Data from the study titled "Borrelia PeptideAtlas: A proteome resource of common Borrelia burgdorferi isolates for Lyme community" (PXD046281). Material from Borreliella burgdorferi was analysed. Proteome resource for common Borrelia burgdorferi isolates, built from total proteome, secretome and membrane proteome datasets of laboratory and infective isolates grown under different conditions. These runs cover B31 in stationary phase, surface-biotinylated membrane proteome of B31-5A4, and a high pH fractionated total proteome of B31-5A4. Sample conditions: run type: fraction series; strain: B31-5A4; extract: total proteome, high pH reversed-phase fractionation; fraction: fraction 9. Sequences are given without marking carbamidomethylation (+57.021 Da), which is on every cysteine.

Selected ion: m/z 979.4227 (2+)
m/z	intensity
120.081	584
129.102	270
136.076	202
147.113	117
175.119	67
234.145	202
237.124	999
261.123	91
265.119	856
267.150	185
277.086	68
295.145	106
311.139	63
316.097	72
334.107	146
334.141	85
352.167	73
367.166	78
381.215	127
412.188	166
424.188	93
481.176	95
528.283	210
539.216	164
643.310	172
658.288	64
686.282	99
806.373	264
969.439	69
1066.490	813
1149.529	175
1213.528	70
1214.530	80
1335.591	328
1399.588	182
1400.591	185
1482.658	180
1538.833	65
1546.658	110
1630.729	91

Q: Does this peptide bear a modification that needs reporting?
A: Yes, modified as follows: oxidation on M7.

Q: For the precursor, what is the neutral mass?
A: Evaluating 2 × (m/z − 1.00728) gives 1956.831 Da.

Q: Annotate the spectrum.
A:
120.08: imm(F)
129.10: y1-18
136.08: imm(Y)
147.11: y1
234.15: y2
237.12: a2
261.12: internal-PY
265.12: b2
267.15: internal-FF-28
277.09: internal-EM(ox)
295.15: internal-FF
311.14: internal-YF
316.10: internal-GEM(ox)-18
334.11: internal-GEM(ox)
334.14: internal-FGE
352.17: internal-FFG
381.22: y3
412.19: b3
424.19: internal-PYY
481.18: internal-FGEM(ox)
528.28: y4
539.22: internal-PYYD
643.31: y5
686.28: internal-PYYDF
806.37: y6
969.44: y7
1066.49: y8
1149.53: y9-64
1213.53: y9
1214.53: y9+i
1335.59: y11-64
1399.59: y11
1400.59: y11+i
1482.66: y12-64
1546.66: y12

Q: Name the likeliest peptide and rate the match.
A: TYFFGEM(ox)PYYDFFSK
Match confidence: 99%

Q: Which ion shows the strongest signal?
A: The signal at m/z 237.124 corresponds to a2, namely the first 2 residues (TY), charge 1+, minus CO.

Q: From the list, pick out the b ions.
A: b2 and b3.